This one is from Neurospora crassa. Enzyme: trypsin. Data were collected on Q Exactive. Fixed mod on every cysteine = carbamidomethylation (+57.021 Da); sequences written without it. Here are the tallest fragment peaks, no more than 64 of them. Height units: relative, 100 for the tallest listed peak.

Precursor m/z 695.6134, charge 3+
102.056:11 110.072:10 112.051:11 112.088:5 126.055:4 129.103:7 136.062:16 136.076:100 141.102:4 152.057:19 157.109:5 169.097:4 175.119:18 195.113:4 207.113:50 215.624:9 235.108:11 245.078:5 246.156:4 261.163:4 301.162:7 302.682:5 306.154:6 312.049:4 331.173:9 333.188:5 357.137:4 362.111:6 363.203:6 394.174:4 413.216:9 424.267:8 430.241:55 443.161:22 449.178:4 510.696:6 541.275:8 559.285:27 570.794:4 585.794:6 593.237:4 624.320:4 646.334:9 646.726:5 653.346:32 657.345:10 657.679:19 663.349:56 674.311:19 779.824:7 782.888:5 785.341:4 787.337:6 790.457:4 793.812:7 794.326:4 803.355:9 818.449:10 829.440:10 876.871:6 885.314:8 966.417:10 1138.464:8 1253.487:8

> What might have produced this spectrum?
YAPPS[Phospho]VHDGDYEDEPSAR (prob. 99%)

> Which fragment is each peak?
- y1, 175.12
- y2, 246.16
- y3, 333.19
- y4, 430.24
- y4++, 215.62
- y5, 559.29
- y6, 674.31
- y7, 803.36
- y8, 966.42
- y10, 1138.46
- y11, 1253.49
- b2, 235.11
- y1-H2O, 157.11
- y4-NH3, 413.22
- y5-H2O, 541.28
- y7-H2O, 785.34
- y14-H3PO4++, 779.82
- y16-H3PO4++, 876.87
- a2, 207.11
- internal AP-CO, 141.10
- internal AP, 169.10
- internal PP, 195.11
- internal ED, 245.08
- internal PPS[Phospho], 362.11
- Imm-E, 102.06
- Imm-H, 110.07
- Imm-R-NH3, 112.09
- Imm-Y, 136.08